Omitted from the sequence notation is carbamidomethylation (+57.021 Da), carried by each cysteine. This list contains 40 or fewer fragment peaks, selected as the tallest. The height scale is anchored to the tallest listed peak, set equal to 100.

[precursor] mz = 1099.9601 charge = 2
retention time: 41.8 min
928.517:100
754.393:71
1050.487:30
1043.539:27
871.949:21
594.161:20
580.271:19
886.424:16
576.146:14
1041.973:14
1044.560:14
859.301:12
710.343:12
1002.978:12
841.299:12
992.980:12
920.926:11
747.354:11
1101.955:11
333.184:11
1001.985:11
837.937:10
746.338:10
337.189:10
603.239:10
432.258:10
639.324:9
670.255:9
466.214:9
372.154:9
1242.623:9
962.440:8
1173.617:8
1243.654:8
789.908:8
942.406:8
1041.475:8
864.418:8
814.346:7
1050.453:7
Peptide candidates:
1) EMS(+79.97)PS(+79.97)PPAAQDPGGTALVSAR [fairly high, 90%]
Modifications: phosphorylation on S3 and phosphorylation on S5
Protein match: Centrosomal protein of 170 kDa protein B (CEP170B, Q9Y4F5)
Protein positions: 984-1004
Taxon: Homo sapiens
Neutral mass: 2197.906 Da
Order taken from the database: E1-S3, P4-S5, P6-A8, A9-Q10, P12-L17, S19-R21
Assignments: 333.184 = y3 | 432.258 = y4 | 580.271 = internal PPAAQD | 594.161 = b5-H3PO4 | 754.393 = y16^2 | 859.301 = b8-H3PO4 | 886.424 = y18^2 | 920.926 = y19-H3PO4^2 | 928.517 = y10 | 1043.539 = y11 | 1242.623 = y13

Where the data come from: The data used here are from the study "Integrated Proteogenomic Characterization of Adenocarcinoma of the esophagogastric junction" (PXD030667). Sample from Homo sapiens. Enzyme used for proteolysis: trypsin. The spectra were recorded on autoflex.